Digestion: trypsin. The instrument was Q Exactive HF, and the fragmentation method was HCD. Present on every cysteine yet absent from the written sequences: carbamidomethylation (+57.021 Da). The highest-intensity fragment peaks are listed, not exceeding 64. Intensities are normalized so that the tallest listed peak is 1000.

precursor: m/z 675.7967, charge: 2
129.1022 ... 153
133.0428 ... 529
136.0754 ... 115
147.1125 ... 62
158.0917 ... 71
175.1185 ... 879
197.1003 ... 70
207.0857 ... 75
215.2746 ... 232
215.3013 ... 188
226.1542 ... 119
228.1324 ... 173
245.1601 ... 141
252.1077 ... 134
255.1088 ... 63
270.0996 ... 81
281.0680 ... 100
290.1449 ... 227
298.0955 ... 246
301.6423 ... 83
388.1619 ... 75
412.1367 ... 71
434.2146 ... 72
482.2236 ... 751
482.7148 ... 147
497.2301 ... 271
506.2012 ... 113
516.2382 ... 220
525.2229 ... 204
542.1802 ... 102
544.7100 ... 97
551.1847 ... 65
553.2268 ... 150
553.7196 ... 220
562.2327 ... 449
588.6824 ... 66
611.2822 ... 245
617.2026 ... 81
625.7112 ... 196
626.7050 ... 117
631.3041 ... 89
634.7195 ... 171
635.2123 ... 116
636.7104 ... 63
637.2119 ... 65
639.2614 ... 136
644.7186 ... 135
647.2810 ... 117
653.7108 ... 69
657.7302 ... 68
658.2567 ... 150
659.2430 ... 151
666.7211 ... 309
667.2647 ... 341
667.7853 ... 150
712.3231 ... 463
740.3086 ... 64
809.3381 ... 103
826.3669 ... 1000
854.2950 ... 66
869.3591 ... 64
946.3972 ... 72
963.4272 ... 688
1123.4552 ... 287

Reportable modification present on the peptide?
No, none.

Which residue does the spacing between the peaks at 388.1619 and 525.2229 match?
The interval measures 137.0610 and matches histidine (H), residue mass 137.0589.

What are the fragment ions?
y1 175.12; y5 611.28; y6 712.32; y7 826.37; y8 963.43; y8++ 482.22; y9 1123.46; y9++ 562.23; y11++ 647.28; b3 228.13; b4 388.16; b5 525.22; b6 639.26; b7 740.31; b8 869.36; y1-NH3 158.09; y7-NH3 809.34; y8-NH3 946.40; y9-H2O++ 553.23; y9-NH3++ 553.72; a5 497.23; internal HN 252.11; internal CH-CO 270.10; internal CH 298.10; internal CHN 412.14; Imm-C(cam) 133.04; Imm-Y 136.08

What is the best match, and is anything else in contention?
  GGICHNTEGSYR - 99%